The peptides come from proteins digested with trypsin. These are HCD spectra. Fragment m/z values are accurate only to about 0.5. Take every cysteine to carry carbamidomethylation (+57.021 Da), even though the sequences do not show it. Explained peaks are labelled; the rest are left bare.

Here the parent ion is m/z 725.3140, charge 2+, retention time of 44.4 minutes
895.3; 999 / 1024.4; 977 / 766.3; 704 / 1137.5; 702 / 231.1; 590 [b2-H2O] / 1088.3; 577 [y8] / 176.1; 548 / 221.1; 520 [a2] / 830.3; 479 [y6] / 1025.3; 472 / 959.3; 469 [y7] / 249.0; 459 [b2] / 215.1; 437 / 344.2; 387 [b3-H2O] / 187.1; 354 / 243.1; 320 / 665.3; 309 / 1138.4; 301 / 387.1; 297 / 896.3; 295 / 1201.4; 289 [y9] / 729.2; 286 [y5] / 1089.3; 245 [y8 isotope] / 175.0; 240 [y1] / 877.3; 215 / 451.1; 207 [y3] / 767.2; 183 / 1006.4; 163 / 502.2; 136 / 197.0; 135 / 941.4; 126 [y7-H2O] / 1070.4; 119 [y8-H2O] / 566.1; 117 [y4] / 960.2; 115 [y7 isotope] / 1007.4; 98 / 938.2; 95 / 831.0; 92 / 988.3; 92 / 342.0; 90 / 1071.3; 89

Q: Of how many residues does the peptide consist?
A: 11 residues long.

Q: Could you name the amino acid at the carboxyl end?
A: R, arginine.

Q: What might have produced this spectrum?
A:
* FTLEETYDM(ox)ER, 99%

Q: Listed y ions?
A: y1, y3, y4, y5, y6, y7, y8 and y9.

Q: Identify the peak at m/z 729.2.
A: m/z 729.2 is due to y5, that is, the last 5 residues (YDMER), charge 1+.